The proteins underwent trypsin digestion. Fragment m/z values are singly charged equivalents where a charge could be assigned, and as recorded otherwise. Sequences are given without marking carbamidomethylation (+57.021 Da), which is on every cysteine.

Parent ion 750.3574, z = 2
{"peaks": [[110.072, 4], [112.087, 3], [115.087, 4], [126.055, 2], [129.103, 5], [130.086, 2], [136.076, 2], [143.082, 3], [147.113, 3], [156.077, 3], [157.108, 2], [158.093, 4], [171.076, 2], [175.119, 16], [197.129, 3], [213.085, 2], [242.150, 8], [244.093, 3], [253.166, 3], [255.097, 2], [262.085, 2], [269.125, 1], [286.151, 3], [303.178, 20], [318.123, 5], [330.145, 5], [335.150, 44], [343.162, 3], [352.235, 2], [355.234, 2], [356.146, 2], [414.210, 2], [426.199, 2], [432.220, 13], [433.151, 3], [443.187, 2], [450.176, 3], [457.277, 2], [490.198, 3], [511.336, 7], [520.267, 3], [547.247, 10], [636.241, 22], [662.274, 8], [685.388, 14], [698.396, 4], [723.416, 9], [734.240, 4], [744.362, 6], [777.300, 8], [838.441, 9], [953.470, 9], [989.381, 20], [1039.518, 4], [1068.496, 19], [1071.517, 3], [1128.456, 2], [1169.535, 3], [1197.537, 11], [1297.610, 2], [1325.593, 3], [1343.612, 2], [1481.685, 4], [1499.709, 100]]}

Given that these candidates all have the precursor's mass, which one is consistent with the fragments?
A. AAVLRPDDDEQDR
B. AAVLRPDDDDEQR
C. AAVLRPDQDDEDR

Option B. The matched b and y ions number 13 for A, 17 for B and 9 for C.

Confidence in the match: near certain
Peak identities: 1499.709 (p+); 303.178 (y2+); 989.381 (y8+); 1068.496 (b10+); 175.119 (y1+); 432.220 (y3+); 1197.537 (b11+); 547.247 (y4+); 838.441 (b8+); 723.416 (b7+); 953.470 (b9+); 242.150 (b3+); 662.274 (y5+); 777.300 (y6+); 511.336 (b5+); 158.093 (y1-NH3+); 115.087 (a2+); 143.082 (b2+); 1325.593 (b12+); 286.151 (y2-NH3+); 112.087 (immonium R-NH3); 1297.610 (a12+); 157.108 (y1-H2O+); 1128.456 (y9-NH3+); 355.234 (b4+); 414.210 (y3-H2O+)